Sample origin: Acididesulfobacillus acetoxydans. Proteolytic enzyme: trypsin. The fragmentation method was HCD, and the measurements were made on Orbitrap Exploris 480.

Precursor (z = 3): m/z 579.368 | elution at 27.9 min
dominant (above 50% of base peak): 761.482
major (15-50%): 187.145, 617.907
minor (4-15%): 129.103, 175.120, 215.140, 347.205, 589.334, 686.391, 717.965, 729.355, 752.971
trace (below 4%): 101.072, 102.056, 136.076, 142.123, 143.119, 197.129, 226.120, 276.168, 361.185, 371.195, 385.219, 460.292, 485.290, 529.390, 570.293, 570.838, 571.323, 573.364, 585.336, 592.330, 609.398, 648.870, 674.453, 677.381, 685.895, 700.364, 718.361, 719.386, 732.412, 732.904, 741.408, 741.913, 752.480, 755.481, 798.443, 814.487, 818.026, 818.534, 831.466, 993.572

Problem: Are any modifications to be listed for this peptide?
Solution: None to report.

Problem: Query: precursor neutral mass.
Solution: Take the m/z, subtract 1.00728, multiply what remains by 3, and you get 1735.082 Da.

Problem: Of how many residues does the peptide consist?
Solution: 15 amino acid residues.

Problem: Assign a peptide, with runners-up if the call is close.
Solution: {"TISSLPLRLPEKILR": "high"}

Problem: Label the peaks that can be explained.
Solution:
mz,ion
102.056,E immonium
175.120,y1
187.145,a2
197.129,b2-H2O
215.140,b2
371.195,b4-H2O
529.390,y4
573.364,precursor-H2O+++
609.398,y10-NH3++
617.907,y10++
674.453,y11++
717.965,y12++
752.480,y13-H2O++
752.971,y13-NH3++
755.481,y6
761.482,y13++
818.026,y14++
818.534,y14++ M+1
Further peaks fit a co-eluting peptide: RLDSLTKPQGSLGQLEEIATR (4+, m/z 578.82): y2 276.168, y3 347.205, b3 385.219, y4 460.292, b5 585.336, y5 589.334, b6 686.391, b7 814.487, y7 831.466